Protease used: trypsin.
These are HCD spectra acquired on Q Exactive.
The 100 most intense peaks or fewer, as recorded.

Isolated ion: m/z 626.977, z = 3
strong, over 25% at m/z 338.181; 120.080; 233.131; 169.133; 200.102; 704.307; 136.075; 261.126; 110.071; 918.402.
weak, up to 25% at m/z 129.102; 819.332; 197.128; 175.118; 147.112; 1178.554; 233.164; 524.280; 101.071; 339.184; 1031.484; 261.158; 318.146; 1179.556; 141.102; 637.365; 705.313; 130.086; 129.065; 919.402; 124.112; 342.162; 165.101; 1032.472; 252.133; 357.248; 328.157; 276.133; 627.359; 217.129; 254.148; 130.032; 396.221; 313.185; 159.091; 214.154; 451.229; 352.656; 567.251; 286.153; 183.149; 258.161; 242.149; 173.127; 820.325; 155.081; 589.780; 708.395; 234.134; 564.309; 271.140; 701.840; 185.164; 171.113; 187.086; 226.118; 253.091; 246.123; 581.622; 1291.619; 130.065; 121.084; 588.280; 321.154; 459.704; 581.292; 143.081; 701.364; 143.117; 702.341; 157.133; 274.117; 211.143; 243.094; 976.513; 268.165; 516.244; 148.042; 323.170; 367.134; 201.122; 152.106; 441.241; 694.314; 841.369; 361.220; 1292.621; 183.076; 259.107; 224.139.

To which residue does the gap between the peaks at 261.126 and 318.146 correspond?
The gap is 57.020, which matches glycine (G), residue mass 57.021.

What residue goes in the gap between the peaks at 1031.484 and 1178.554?
With a residue mass of 147.068, phenylalanine (F) matches the gap of 147.070.

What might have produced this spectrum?
M[+15.9949]LGAAQIFIVDHNDYR
Reliability: 99%

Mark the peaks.
175.118  y1
338.181  y2
567.251  y4
704.307  y5
352.656  y5(2+)
819.332  y6
918.402  y7
459.704  y7(2+)
1031.484  y8
516.244  y8(2+)
1178.554  y9
589.780  y9(2+)
261.126  b2
318.146  b3
588.280  b6
701.364  b7
321.154  y2-NH3
701.840  y11-NH3(2+)
197.128  b2-CH4SO
254.148  b3-CH4SO
396.221  b5-CH4SO
524.280  b6-CH4SO
637.365  b7-CH4SO
233.131  a2
129.065  int. GA
143.081  int. AA
143.117  int. LG-CO
171.113  int. LG
200.102  int. AQ
214.154  int. QI-CO
233.164  int. IF-CO
242.149  int. QI
253.091  int. DH
261.158  int. IF
271.140  int. AAQ
313.185  int. AQI
328.157  int. GAAQ
367.134  int. DHN
101.071  Imm-Q
110.071  Imm-H
120.080  Imm-F
136.075  Imm-Y
121.084  Imm-F M+1
234.134  a2 M+1
339.184  y2 M+1
702.341  y11-NH3(2+) M+1
705.313  y5 M+1
919.402  y7 M+1
1179.556  y9 M+1

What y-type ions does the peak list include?
y1, y2, y4, y5, y6, y7, y8 and y9.